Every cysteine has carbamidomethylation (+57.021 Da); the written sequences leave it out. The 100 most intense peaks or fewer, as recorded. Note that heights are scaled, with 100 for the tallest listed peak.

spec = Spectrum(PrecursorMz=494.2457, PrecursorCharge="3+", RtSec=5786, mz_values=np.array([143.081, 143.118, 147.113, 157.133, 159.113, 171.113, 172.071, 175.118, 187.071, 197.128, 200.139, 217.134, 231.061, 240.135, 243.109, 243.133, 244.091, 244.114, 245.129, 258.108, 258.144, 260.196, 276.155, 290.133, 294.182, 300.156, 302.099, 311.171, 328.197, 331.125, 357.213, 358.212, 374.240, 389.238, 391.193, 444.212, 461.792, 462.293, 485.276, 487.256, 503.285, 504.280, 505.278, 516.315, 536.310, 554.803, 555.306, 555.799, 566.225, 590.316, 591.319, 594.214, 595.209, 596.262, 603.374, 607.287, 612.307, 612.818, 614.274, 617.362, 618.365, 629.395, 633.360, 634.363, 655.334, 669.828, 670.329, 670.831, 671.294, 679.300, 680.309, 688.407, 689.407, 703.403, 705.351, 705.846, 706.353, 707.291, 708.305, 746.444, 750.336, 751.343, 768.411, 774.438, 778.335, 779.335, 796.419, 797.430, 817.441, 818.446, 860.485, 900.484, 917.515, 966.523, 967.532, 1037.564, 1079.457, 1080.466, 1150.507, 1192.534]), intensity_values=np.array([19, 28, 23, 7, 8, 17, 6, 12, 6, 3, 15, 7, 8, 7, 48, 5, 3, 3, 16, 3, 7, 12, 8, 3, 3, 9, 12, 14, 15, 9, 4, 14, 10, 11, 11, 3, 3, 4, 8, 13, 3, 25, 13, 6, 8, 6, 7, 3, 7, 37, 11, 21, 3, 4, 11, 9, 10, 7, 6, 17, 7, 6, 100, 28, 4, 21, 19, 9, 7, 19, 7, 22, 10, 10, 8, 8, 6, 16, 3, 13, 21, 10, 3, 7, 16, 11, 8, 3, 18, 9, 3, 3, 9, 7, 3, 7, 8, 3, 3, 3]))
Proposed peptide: no peptide assigned
Precursor neutral mass: 1479.715 Da

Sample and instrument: The sample: organism: Bdellovibrio bacteriovorus; material: cells; extract: whole cell extract; method: Q Exactive, HCD, 120 min gradient. The peptides come from proteins digested with trypsin. Ion dissociation was performed by HCD.